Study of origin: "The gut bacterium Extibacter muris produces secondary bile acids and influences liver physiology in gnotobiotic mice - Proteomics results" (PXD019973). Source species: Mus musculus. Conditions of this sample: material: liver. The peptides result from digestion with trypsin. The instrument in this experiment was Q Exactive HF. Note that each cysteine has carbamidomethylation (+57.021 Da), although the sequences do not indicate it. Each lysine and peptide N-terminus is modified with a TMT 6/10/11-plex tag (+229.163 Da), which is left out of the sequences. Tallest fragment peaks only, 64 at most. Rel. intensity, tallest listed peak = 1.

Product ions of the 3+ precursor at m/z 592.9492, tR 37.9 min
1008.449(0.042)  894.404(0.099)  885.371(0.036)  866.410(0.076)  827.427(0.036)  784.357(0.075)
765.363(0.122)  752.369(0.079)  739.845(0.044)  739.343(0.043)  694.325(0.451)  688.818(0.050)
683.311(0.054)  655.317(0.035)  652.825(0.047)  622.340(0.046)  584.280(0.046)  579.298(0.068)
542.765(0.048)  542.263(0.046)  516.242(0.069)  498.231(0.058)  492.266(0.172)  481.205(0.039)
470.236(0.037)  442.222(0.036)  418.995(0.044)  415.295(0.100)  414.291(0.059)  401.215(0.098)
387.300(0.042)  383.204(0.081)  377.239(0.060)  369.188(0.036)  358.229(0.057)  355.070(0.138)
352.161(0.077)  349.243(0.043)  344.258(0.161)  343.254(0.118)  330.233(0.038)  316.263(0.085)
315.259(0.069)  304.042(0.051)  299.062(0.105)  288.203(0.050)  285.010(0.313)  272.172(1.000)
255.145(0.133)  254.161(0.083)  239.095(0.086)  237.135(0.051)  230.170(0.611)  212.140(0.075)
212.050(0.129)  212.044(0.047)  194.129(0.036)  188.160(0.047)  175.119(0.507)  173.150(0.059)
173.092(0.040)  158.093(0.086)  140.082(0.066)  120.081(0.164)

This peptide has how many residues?
Residues: 13.

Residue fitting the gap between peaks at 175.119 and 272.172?
gap=97.053; residue=proline (P); residue mass=97.053

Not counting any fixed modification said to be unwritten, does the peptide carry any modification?
No, there is none to report.

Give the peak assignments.
175.119 [y1]; 272.172 [y2]; 401.215 [y3]; 516.242 [y4]; 442.222 [y7 2+]; 542.263 [y9 2+]; 377.239 [b1]; 492.266 [b2]; 579.298 [b3]; 694.325 [b4]; 765.363 [b5]; 894.404 [b6]; 1008.449 [b7]; 688.818 [b10 2+]; 158.093 [y1-NH3]; 254.161 [y2-H2O]; 255.145 [y2-NH3]; 383.204 [y3-H2O]; 498.231 [y4-H2O]; 655.317 [y5-NH3]; 752.369 [y6-NH3]; 866.410 [y7-NH3]; 349.243 [a1]; 369.188 [PRD internal]; 120.081 [imm F]; 230.170 [intact tag]; 542.765 [y9 2+ iso1]

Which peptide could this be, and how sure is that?
1) FDSDAENPRDEPR - high